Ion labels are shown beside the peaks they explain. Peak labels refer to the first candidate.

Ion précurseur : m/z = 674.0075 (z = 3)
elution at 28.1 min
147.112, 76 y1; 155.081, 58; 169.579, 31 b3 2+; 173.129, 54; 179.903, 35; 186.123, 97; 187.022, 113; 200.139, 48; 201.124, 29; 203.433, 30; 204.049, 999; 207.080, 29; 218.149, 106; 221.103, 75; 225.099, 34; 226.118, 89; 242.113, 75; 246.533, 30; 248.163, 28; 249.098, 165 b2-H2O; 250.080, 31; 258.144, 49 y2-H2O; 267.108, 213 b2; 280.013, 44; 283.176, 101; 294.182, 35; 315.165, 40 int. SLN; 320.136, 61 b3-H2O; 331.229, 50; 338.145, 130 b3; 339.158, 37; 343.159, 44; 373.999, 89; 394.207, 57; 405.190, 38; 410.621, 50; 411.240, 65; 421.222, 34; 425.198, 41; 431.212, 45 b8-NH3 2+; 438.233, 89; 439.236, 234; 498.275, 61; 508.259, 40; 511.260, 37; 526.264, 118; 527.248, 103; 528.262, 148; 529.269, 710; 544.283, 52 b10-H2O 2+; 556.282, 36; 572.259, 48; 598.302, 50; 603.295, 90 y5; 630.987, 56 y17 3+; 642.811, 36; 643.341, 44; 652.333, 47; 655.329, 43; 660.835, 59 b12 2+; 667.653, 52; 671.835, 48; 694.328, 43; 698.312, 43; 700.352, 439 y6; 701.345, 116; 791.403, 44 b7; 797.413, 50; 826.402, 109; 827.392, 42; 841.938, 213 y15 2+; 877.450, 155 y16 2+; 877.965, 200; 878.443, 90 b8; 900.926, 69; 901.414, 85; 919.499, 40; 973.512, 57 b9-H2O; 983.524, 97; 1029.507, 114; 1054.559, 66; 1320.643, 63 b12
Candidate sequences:
- EHAPIRSSLNSQPPTEEK (fairly confident)
Modified residues: none
Error: -0.7 ppm
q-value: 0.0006
Taxon: Mus musculus
Neutral mass: 2019.001 Da
Residues whose order the peaks leave open: P4-S7, L9-Q12, P14-E17

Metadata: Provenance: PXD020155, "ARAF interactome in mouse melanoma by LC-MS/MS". This sample is of Mus musculus origin. Recorded for this sample: strain: NRAS-mutated mouse melanoma cells; material: cultured melanoma cells; medium: HAM F-12 with 10% fetal bovine serum; extract: anti-ARAF immunoprecipitation, on-bead tryptic digest. The protein sample was treated with trypsin for digestion. Fragmentation by HCD; spectra measured on Q Exactive HF-X.